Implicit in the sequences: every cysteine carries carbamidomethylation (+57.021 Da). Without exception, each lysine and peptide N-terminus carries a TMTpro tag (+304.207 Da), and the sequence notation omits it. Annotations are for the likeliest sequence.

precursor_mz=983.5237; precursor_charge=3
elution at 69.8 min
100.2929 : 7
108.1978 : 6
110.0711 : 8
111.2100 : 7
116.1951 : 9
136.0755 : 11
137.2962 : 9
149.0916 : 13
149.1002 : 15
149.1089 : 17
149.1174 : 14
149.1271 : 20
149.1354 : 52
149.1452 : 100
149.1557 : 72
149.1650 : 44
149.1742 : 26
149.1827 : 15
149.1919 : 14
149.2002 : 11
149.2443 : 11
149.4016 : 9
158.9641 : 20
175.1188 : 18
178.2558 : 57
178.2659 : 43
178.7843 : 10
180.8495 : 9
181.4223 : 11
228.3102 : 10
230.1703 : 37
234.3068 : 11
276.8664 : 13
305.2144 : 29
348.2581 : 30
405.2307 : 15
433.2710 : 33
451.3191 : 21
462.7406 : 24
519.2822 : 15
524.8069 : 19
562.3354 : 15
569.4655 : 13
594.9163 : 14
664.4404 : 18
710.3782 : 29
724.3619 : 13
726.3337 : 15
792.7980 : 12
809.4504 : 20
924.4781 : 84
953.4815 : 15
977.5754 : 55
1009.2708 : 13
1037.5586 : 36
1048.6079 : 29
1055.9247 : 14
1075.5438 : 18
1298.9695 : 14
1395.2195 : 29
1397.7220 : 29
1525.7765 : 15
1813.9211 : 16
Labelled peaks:
- 175.1188: y1
- 664.4404: y3
- 977.5754: y6
- 1048.6079: y7
- 524.8069: y7++
- 1525.7765: y12
- 433.2710: b1
- 710.3782: b3
- 809.4504: b4
- 924.4781: b5
- 1037.5586: b6
- 136.0755: immonium Y
- 305.2144: tag ion
Peptide call: QNYVDLVSSLSSSSEAPSQ[Deamidated]GKR
Match probability: 85%
Alternative assignments: none found
Mods: deamidation on Q19
Elemental formula: C113[13C]14H208N30[15N]4O45
Calculated mass: 2947.5384 Da
Cleavages seen: 10 of 21
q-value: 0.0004
Source protein: Enoyl-CoA delta isomerase 2 (Eci2, Q9WUR2)
Protein's organism: Mus musculus
Order taken from the database: N2-Y3, V7-L10, S11-E15, P17-Q19, G20-K21

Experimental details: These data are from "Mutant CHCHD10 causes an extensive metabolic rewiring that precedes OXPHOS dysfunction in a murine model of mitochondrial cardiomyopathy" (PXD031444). Derived from Mus musculus. Experimental condition: material: heart. Enzymatic digestion was performed using trypsin. Recorded with HCD fragmentation (instrument: Orbitrap Fusion Lumos).